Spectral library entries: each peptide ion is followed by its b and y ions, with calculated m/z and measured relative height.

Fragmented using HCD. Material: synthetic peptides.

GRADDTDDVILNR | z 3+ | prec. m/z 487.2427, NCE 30
175.119 = 0.17 <y1>
258.169 = 0.05 <y4²⁺>
285.167 = 0.02 <b3>
289.162 = 0.18 <y2>
308.638 = 0.02 <b6²⁺>
366.151 = 0.02 <b7²⁺>
400.194 = 0.11 <b4>
402.246 = 0.82 <y3>
423.665 = 0.03 <b8²⁺>
515.221 = 0.25 <b5>
515.330 = 1.00 <y4>
588.281 = 0.01 <y10²⁺>
614.398 = 0.16 <y5>
616.269 = 0.12 <b6>
729.425 = 0.15 <y6>
731.295 = 0.16 <b7>
844.452 = 0.06 <y7>
846.322 = 0.88 <b8>
945.391 = 0.23 <b9>
1058.475 = 0.03 <b10>

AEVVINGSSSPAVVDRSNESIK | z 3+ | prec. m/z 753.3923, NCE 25
147.113 = 0.02 <y1>
201.087 = 0.15 <b2>
300.155 = 0.33 <b3>
399.224 = 0.23 <b4>
512.308 = 0.05 <b5>
657.854 = 0.05 <y12²⁺>
701.370 = 0.06 <y13²⁺>
744.886 = 0.07 <y14²⁺>
788.402 = 0.13 <y15²⁺>
816.913 = 0.39 <y16²⁺>
833.448 = 0.02 <y7>
834.931 = 0.03 <b17²⁺>
873.935 = 1.00 <y17²⁺>
930.477 = 0.72 <y18²⁺>
980.011 = 0.33 <y19²⁺>
1029.545 = 0.09 <y20²⁺>
1314.701 = 0.03 <y12>

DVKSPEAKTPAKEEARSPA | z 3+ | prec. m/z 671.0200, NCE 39
187.108 = 0.84 <y2>
215.103 = 0.05 <b2>
274.140 = 0.04 <y3>
343.198 = 0.10 <b3>
430.230 = 0.31 <b4>
444.233 = 0.10 <y8²⁺>
479.751 = 0.05 <y9²⁺>
501.278 = 0.28 <y5>
527.282 = 0.17 <b5>
528.278 = 0.34 <y10²⁺>
578.801 = 0.09 <y11²⁺>
630.321 = 0.25 <y6>
642.849 = 0.04 <y12²⁺>
656.325 = 0.03 <b6>
678.367 = 0.14 <y13²⁺>
727.362 = 0.03 <b7>
742.889 = 0.06 <y14²⁺>
759.363 = 0.39 <y7>
791.415 = 0.31 <y15²⁺>
834.931 = 0.20 <y16²⁺>
855.457 = 0.02 <b8>
869.460 = 0.04 <b16²⁺>
887.458 = 0.23 <y8>
898.979 = 0.05 <y17²⁺>
958.495 = 0.15 <y9>
1055.548 = 1.00 <y10>
1156.596 = 0.24 <y11>
1284.691 = 0.06 <y12>
1355.728 = 0.03 <y13>

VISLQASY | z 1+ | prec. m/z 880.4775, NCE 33
182.081 = 0.10 <y1>
213.160 = 0.09 <b2>
269.113 = 0.15 <y2>
300.192 = 1.00 <b3>
340.150 = 0.04 <y3>
413.276 = 0.24 <b4>
468.209 = 0.09 <y4>
541.334 = 0.06 <b5>
581.293 = 0.03 <y5>
612.372 = 0.09 <b6>

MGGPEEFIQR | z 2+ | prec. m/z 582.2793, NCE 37
175.119 = 0.38 <y1>
189.069 = 0.24 <b2>
246.091 = 0.17 <b3>
303.178 = 0.34 <y2>
416.262 = 0.36 <y3>
459.738 = 0.52 <y7²⁺>
488.248 = 0.03 <y8²⁺>
563.330 = 0.90 <y4>
692.373 = 1.00 <y5>
821.415 = 0.77 <y6>
918.468 = 0.29 <y7>
975.489 = 0.29 <y8>
1032.511 = 0.90 <y9>

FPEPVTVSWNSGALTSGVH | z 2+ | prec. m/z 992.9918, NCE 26
156.077 = 0.93 <y1>
245.128 = 0.27 <b2>
255.145 = 0.13 <y2>
312.167 = 0.20 <y3>
374.171 = 0.67 <b3>
399.199 = 0.27 <y4>
500.246 = 0.27 <y5>
570.292 = 0.33 <b5>
613.330 = 0.13 <y6>
671.340 = 0.13 <b6>
741.389 = 0.13 <y8>
770.408 = 0.40 <b7>
806.410 = 1.00 <y16²⁺>
828.421 = 0.20 <y9>
857.440 = 0.13 <b8>
870.931 = 0.13 <y17²⁺>
919.458 = 0.33 <y18²⁺>
942.464 = 0.27 <y10>
1128.543 = 0.27 <y11>
1215.575 = 0.73 <y12>
1314.644 = 0.20 <y13>
1415.691 = 0.27 <y14>
1611.812 = 0.27 <y16>
1829.907 = 0.07 <b18>